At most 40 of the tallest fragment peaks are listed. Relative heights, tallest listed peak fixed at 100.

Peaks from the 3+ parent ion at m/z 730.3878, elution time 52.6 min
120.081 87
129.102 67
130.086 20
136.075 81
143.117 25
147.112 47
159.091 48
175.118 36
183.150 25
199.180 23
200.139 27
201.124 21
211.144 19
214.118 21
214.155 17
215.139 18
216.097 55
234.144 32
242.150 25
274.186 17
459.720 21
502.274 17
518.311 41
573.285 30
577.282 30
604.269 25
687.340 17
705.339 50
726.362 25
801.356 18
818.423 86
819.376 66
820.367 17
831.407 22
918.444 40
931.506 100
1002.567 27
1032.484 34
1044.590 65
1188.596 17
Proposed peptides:
1) SQVM[Oxidation]AASGAVNLLLLQDEVSK (confidence 99%)
Mods: oxidation on M4; Elemental formula: C93H161N25O33S; Error: +0.3 ppm; Cleavages seen: 10 of 20
Labelled peaks:
129.10 → y1-H2O
130.09 → y1-NH3
147.11 → y1
214.12 → internal-VN
214.16 → internal-LQ-CO
216.10 → b2
234.14 → y2
242.15 → internal-LQ
577.28 → y5
604.27 → b6
705.34 → y6
801.36 → b9-H2O
818.42 → y7
931.51 → y8
1032.48 → b11
1044.59 → y9

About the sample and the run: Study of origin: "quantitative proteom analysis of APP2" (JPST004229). The sample derives from Arabidopsis thaliana. Cleaved with trypsin. Fragment spectra were generated by HCD and measured on Orbitrap Exploris 480.